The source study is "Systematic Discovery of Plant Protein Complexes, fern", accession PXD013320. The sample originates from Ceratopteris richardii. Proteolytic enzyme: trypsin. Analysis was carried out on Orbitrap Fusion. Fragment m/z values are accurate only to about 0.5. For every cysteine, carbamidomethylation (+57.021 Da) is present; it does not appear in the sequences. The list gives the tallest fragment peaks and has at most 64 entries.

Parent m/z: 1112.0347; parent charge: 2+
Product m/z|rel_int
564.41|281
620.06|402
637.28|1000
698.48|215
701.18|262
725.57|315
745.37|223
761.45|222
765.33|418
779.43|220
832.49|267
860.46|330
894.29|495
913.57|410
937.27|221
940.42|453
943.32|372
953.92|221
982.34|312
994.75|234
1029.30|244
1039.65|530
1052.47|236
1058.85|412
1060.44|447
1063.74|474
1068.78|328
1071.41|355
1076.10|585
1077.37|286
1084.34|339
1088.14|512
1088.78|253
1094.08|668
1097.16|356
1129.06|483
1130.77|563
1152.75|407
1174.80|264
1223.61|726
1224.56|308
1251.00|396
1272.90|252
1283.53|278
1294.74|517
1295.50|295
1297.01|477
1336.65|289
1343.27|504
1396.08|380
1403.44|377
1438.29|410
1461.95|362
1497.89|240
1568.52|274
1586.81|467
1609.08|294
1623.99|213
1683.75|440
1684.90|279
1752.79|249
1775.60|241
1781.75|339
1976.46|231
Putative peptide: VNDLSGETIAYFYLDPYSR (good, 90%)
Precursor mass error: +0.8 ppm
Bonds covered: 6 of 18
Protein match: oligopeptidase A (KP509_12G069900, A0A8T2TK49)
Organism: Ceratopteris richardii
Observed mass: 2222.055 Da
Stretches of unproven order: V1-L4, S5-I9, Y13-L14, D15-R19
Identified fragments: 637.28 -> y5, 698.48 -> b7-NH3, 913.57 -> y7, 1060.44 -> y8, 1223.61 -> y9, 1224.56 -> y9 13C, 1294.74 -> y10, 1586.81 -> b14, 1781.75 -> y15